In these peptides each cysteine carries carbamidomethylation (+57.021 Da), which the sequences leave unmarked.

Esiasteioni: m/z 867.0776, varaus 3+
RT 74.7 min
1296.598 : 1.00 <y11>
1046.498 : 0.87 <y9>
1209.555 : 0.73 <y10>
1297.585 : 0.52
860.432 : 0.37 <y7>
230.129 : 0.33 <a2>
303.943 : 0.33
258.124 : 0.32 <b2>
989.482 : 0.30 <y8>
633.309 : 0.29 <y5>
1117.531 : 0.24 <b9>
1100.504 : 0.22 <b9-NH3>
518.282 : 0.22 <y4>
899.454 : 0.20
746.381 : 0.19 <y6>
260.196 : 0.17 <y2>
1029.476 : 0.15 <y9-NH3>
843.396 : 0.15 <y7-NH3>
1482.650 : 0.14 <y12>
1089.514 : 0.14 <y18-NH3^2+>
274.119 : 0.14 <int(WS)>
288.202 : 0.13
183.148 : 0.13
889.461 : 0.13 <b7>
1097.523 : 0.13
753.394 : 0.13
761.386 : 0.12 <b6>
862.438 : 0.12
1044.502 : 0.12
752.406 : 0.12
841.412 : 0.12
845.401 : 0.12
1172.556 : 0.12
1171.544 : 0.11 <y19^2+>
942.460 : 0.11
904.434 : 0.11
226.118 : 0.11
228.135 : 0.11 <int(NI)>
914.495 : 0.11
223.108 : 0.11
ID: WAFDKIQNNWSYGENIDEELK
Match confidence: 99%
Alternative assignments: none found
Theoretical neutral mass: 2598.2027 Da
Error: +3.2 ppm
Matched intensity: 70%
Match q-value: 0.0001
From protein: Ryanodine receptor 1 (Ryr1, E9PZQ0)
Position in protein: 2767-2787
Organism: Mus musculus
Precursor neutral mass: 2598.211 Da
Order not fixed by the main ion series: W1-A2, F3-I6, L20-K21

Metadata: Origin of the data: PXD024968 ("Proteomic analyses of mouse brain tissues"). The sample originates from Mus musculus. Proteins were proteolysed with trypsin. Instrument = Q Exactive HF; fragmentation = HCD.